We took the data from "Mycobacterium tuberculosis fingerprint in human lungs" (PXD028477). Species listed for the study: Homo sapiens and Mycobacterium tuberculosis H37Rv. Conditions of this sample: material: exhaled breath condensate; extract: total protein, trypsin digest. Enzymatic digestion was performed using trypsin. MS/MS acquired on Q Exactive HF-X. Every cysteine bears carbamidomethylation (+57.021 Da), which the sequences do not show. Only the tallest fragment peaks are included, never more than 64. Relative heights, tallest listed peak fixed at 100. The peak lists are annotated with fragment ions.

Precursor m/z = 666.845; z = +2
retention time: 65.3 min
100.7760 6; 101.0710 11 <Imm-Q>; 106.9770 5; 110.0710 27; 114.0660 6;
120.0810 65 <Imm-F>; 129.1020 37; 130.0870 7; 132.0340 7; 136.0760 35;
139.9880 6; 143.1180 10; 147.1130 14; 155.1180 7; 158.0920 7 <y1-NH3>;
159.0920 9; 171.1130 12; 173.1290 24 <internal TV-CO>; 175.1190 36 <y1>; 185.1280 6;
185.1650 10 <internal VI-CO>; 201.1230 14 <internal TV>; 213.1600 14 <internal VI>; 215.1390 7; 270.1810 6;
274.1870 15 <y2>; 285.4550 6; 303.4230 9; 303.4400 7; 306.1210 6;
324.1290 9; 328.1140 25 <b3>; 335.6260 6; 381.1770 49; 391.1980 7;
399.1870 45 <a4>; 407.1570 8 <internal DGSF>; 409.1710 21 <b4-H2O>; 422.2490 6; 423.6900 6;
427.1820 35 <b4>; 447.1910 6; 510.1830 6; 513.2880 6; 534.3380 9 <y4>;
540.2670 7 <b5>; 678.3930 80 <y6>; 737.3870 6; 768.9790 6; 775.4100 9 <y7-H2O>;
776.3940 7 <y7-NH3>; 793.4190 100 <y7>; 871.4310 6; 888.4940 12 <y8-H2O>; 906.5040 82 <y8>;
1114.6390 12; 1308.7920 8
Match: [Gln->pyro-Glu]-QDTVIDGSFIVR (50%) or [Gln->pyro-Glu]-QDTVLDGSFIVR (50%)